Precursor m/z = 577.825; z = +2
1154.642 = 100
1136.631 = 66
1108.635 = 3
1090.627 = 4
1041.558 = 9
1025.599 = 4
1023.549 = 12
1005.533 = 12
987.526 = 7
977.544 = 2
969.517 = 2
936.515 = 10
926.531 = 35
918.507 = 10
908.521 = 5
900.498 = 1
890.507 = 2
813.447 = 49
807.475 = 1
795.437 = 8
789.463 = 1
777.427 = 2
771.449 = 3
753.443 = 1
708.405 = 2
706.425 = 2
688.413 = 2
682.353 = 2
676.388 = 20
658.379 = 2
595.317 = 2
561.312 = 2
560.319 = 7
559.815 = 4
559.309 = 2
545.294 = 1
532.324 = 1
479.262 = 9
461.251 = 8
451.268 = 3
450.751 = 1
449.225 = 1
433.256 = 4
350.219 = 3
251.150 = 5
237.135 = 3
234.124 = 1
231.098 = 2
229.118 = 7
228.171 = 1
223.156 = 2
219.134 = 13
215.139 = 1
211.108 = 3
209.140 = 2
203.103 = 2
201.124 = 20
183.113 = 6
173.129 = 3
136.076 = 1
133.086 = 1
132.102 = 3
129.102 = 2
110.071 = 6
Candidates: {"EVLHVKTESL": "secure"}
Modified residues: none
Explained intensity: 73%
Bond coverage: 8 of 9
Measured neutral mass: 1153.635 Da
Explained peaks:
1154.642 = 100 "precursor"
1136.631 = 66 "?"
1108.635 = 3 "?"
1090.627 = 4 "?"
1041.558 = 9 "?"
1025.599 = 4 "y9"
1023.549 = 12 "b9"
1005.533 = 12 "b9-H2O"
987.526 = 7 "?"
977.544 = 2 "?"
969.517 = 2 "?"
936.515 = 10 "b8"
926.531 = 35 "y8"
918.507 = 10 "b8-H2O"
908.521 = 5 "y8-H2O"
900.498 = 1 "?"
890.507 = 2 "?"
813.447 = 49 "y7"
807.475 = 1 "b7"
795.437 = 8 "y7-H2O"
789.463 = 1 "b7-H2O"
777.427 = 2 "?"
771.449 = 3 "?"
753.443 = 1 "?"
708.405 = 2 "?"
706.425 = 2 "b6"
688.413 = 2 "b6-H2O"
682.353 = 2 "?"
676.388 = 20 "y6"
658.379 = 2 "y6-H2O"
595.317 = 2 "?"
561.312 = 2 "?"
560.319 = 7 "b5-H2O"
559.815 = 4 "?"
559.309 = 2 "y5-H2O"
545.294 = 1 "?"
532.324 = 1 "?"
479.262 = 9 "b4"
461.251 = 8 "b4-H2O"
451.268 = 3 "a4"
450.751 = 1 "?"
449.225 = 1 "y4"
433.256 = 4 "?"
350.219 = 3 "internal VLH"
251.150 = 5 "internal LH"
237.135 = 3 "internal HV"
234.124 = 1 "?"
231.098 = 2 "internal TE"
229.118 = 7 "b2"
228.171 = 1 "internal VK"
223.156 = 2 "internal LH-CO"
219.134 = 13 "y2"
215.139 = 1 "?"
211.108 = 3 "b2-H2O"
209.140 = 2 "internal HV-CO"
203.103 = 2 "internal TE-CO"
201.124 = 20 "a2"
183.113 = 6 "?"
173.129 = 3 "?"
136.076 = 1 "?"
133.086 = 1 "?"
132.102 = 3 "y1"
129.102 = 2 "?"
110.071 = 6 "imm(H)"

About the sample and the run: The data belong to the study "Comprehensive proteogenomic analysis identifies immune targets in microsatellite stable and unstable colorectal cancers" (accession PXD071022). Taxon: Homo sapiens. Recorded for this sample: material: primary tumor tissue (large intestine); clinical group: colorectal adenocarcinoma; extract: HLA class I peptides (W6/32 immunoprecipitation). The spectra come from peptides that were not subjected to protease digestion. Instrument: Orbitrap Ascend.